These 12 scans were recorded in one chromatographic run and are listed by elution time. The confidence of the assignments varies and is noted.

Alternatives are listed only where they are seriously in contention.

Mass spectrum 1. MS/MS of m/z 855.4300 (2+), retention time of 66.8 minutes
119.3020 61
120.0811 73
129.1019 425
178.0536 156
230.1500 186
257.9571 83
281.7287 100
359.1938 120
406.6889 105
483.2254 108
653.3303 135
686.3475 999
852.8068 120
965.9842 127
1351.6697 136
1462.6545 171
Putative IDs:
1. TKEFFEQLPADQQK selected as M+1: favoured, 75%
2. TKEFFEQ[Deamidated]LPADQQK: outside chance, 15%
Neutral mass: 1708.845 Da (M+1 peak)
Identified fragments, assuming the first: 120.0811 = F immonium; 129.1019 = y_1-H2O; 230.1500 = b_2; 359.1938 = b_3; 653.3303 = b_5; 686.3475 = y_6

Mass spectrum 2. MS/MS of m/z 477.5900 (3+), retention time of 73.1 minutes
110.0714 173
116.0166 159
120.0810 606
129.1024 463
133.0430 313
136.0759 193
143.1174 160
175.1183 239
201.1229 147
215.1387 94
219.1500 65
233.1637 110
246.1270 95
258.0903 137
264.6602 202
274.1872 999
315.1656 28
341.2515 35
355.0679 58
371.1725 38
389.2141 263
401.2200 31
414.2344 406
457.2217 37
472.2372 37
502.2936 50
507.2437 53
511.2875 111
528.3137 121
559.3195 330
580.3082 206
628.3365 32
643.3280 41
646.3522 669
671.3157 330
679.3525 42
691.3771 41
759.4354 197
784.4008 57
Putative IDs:
1. KADVPC[Carbamidomethyl]LSGIDVR selected as M+1: secure, 99%
Elemental formula: C60H104N18O20S | From protein: Multifunctional protein pyr-1 (pyr-1, Q18990) | Neutral mass: 1429.748 Da (M+1 peak)
Identified fragments: 133.0430 = C(cam) immonium; 175.1183 = y_1; 201.1229 = int(LS); 258.0903 = int(PC[Carbamidomethyl]); 274.1872 = y_2; 315.1656 = b_3; 371.1725 = int(PC[Carbamidomethyl]L); 389.2141 = y_3; 414.2344 = b_4; 502.2936 = y_4; 511.2875 = b_5; 559.3195 = y_5; 628.3365 = y_6-H2O; 646.3522 = y_6; 671.3157 = b_6; 759.4354 = y_7; 784.4008 = b_7

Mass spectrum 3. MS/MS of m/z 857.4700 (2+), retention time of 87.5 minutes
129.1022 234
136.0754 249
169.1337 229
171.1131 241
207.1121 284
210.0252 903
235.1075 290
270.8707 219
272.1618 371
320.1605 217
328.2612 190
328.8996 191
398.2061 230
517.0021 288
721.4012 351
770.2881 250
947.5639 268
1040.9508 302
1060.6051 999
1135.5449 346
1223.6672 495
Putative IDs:
1. AVTFAYNGTIASTLRK selected as M+1: probable, 90%
Elemental formula: C77H125N21O23 | From protein: Cytochrome b-c1 complex subunit 7 (CELE_T02H6.11, Q9N5E4) | Neutral mass: 1712.925 Da (M+1 peak)
Identified fragments: 129.1022 = y_1-H2O; 136.0754 = Y immonium; 171.1131 = b_2; 272.1618 = b_3; 320.1605 = int(TFA); 721.4012 = y_13²⁺; 1060.6051 = y_10; 1223.6672 = y_11

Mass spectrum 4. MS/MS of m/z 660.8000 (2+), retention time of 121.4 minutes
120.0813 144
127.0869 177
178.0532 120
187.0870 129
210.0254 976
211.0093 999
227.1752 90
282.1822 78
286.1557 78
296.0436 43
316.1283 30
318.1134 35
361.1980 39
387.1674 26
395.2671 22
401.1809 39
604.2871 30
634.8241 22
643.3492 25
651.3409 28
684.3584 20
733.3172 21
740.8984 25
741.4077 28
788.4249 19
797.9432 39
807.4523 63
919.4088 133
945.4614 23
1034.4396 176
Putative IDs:
1. VWDWENEWR selected as M+1: probable, 90%
Elemental formula: C62H78N16O17 | From protein: Beta'-coat protein (CELE_Y41C4A.32, A0A1D3PDA8) | Neutral mass: 1319.585 Da (M+1 peak)
Identified fragments: 286.1557 = b_2; 361.1980 = y_2; 401.1809 = b_3; 604.2871 = y_4; 733.3172 = y_5; 919.4088 = y_6; 1034.4396 = y_7

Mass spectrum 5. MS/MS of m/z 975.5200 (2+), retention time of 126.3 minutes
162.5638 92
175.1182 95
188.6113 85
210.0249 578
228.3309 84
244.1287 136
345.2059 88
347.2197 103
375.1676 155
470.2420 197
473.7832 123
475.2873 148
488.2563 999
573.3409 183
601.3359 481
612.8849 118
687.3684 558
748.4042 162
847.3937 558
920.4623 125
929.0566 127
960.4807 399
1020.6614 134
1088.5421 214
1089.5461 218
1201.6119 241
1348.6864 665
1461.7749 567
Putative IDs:
1. MDKIIFLQIC[Carbamidomethyl]PDGASIK selected as M+1: secure, 99%
Elemental formula: C87H145N21O25S2 | From protein: Actin-depolymerizing factor 1, isoforms a/b (F53E2.2, Q07750) | Neutral mass: 1949.025 Da (M+1 peak)
Identified fragments: 244.1287 = int(DK); 375.1676 = b_3; 470.2420 = b_4-H2O; 475.2873 = y_5; 488.2563 = b_4; 573.3409 = a_5; 601.3359 = b_5; 687.3684 = y_7; 748.4042 = b_6; 847.3937 = y_8; 960.4807 = y_9; 1088.5421 = y_10; 1089.5461 = y_10 13C; 1201.6119 = y_11; 1348.6864 = y_12; 1461.7749 = y_13

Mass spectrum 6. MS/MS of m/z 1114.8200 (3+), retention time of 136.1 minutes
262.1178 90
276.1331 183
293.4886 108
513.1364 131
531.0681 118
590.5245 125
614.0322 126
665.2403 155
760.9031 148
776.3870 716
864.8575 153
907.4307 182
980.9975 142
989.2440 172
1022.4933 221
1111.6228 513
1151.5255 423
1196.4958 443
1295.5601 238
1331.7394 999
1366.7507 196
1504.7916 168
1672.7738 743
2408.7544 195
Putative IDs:
1. MM[Oxidation]DIDSEHLGIPDQDYAVVC[Carbamidomethyl]EMPAGEFQK selected as M+1: uncertain, 40%
2. M[Oxidation]MDIDSEHLGIPDQDYAVVC[Carbamidomethyl]EMPAGEFQK selected as M+1: outside chance, 15%
3. anything else: uncertain, 45%
Neutral mass: 3341.438 Da (M+1 peak)
Identified fragments, assuming the first: 776.3870 = y_7; 907.4307 = y_8; 1196.4958 = y_10; 1295.5601 = y_11

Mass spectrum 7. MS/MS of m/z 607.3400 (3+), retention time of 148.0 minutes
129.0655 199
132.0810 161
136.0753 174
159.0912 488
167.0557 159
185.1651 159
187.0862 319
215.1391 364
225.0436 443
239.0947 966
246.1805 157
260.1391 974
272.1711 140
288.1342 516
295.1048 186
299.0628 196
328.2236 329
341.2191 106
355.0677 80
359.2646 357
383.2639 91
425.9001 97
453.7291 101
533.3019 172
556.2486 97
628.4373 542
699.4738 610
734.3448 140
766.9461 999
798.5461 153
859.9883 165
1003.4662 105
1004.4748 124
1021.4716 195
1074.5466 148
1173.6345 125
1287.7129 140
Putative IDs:
1. TWFDRDLSVAGLVIVK selected as M+1: probable, 90%
Elemental formula: C85H135N21O23 | From protein: Aspartyl aminopeptidase (dnpp-1, Q19087) | Neutral mass: 1818.998 Da (M+1 peak)
Identified fragments: 159.0912 = W immonium; 246.1805 = y_2; 260.1391 = a_2; 288.1342 = b_2; 341.2191 = int(VAGL); 359.2646 = y_3; 383.2639 = int(GLVI); 628.4373 = y_6; 699.4738 = y_7; 798.5461 = y_8; 1003.4662 = b_8-H2O; 1004.4748 = b_8-H2O 13C; 1021.4716 = b_8

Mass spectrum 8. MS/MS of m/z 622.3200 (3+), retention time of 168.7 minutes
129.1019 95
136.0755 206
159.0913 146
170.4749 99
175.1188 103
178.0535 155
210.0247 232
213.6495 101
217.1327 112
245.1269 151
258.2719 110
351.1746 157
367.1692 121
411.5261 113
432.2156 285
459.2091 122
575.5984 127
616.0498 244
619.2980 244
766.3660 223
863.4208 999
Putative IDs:
1. YAWQGVALLPFVDETR: probable, 90%
Elemental formula: C88H129N21O24 | Error: -7.4 ppm | Neutral mass: 1863.938 Da
Identified fragments: 136.0755 = Y immonium; 159.0913 = W immonium; 175.1188 = y_1; 217.1327 = int(PF-CO); 245.1269 = int(PF); 432.2156 = y_7²⁺; 619.2980 = y_5; 766.3660 = y_6; 863.4208 = y_7

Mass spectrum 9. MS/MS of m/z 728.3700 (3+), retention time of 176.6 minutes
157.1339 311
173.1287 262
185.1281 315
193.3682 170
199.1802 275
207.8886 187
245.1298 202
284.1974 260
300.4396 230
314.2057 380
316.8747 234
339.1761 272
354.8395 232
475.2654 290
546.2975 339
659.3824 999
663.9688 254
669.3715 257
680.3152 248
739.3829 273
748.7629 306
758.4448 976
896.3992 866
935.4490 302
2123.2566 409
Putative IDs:
1. VGEFSLDSFPDMVVIAQATR selected as M+1: uncertain, 60%
2. anything else: uncertain, 40%
Neutral mass: 2182.088 Da (M+1 peak)
Identified fragments: 284.1974 = int(VIA); 475.2654 = y_4; 546.2975 = y_5; 659.3824 = y_6; 758.4448 = y_7

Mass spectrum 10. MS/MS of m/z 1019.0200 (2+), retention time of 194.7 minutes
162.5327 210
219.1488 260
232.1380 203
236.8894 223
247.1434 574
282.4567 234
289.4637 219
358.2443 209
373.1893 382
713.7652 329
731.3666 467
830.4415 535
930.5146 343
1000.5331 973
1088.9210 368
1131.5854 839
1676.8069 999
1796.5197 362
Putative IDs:
1. VFLPDFWMAVVESPSVGR selected as M+1: probable, 90%
Elemental formula: C96H142N22O25S | From protein: Large ribosomal subunit protein uL23m (mrpl-23, Q9GYS9) | Neutral mass: 2036.025 Da (M+1 peak)
Identified fragments: 219.1488 = a_2; 232.1380 = y_2; 247.1434 = b_2; 731.3666 = y_7; 830.4415 = y_8; 1000.5331 = y_10; 1131.5854 = y_11; 1676.8069 = y_15

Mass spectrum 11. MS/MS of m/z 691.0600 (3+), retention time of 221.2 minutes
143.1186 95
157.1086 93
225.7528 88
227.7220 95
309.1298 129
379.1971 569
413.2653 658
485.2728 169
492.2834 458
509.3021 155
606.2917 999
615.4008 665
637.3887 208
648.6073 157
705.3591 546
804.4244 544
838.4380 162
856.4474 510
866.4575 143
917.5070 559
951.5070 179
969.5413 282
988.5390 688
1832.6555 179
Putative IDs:
1. QPVAIPSYLIAIVVGC[Carbamidomethyl]LEK selected as M+1: probable, 90%
Elemental formula: C96H160N22O26S | From protein: Peptidase M1 leukotriene A4 hydrolase/aminopeptidase C-terminal domain-containing protein (ltah-1.2, O44183) | Neutral mass: 2070.158 Da (M+1 peak)
Identified fragments: 379.1971 = b_4-NH3; 492.2834 = b_5-NH3; 509.3021 = b_5; 606.2917 = y_5; 705.3591 = y_6; 804.4244 = y_7; 838.4380 = b_8-H2O; 856.4474 = b_8; 917.5070 = y_8; 951.5070 = b_9-H2O; 969.5413 = b_9; 988.5390 = y_9

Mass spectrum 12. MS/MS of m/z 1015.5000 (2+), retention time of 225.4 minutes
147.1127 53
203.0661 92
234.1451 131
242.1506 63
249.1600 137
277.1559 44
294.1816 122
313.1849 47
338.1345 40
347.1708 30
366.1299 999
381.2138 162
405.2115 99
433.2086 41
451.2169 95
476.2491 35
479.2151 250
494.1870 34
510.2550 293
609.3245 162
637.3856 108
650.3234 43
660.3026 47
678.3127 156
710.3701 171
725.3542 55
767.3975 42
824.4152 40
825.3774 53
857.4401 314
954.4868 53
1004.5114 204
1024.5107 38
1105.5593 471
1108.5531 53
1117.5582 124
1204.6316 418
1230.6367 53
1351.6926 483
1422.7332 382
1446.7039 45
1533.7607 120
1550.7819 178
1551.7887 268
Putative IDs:
1. SDYIQAFVTFFTVEFSK selected as M+1: secure, 99%
Elemental formula: C98H137N19O28 | From protein: Protein arginine N-methyltransferase 1 (prmt-1, Q9U2X0) | Neutral mass: 2028.985 Da (M+1 peak)
Identified fragments: 147.1127 = y_1; 203.0661 = b_2; 234.1451 = y_2; 242.1506 = int(IQ); 249.1600 = int(YI-CO); 277.1559 = int(YI); 313.1849 = int(IQA); 338.1345 = a_3; 347.1708 = int(QAF); 366.1299 = b_3; 381.2138 = y_3; 405.2115 = int(YIQ); 451.2169 = a_4; 476.2491 = int(YIQA); 479.2151 = b_4; 510.2550 = y_4; 609.3245 = y_5; 660.3026 = b_6-H2O; 678.3127 = b_6; 710.3701 = y_6; 825.3774 = b_7; 857.4401 = y_7; 1004.5114 = y_8; 1105.5593 = y_9; 1204.6316 = y_10; 1351.6926 = y_11; 1422.7332 = y_12; 1533.7607 = y_13-NH3; 1550.7819 = y_13; 1551.7887 = y_13 13C

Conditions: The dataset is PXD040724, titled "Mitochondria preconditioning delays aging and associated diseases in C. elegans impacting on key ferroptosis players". Origin (species): Caenorhabditis elegans. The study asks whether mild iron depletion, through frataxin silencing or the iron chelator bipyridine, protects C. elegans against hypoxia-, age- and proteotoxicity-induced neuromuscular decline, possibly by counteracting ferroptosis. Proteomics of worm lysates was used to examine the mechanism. Sample conditions: material: whole worms; extract: tryptic digest of worm lysate. The digestion used trypsin. Instrument: Q Exactive.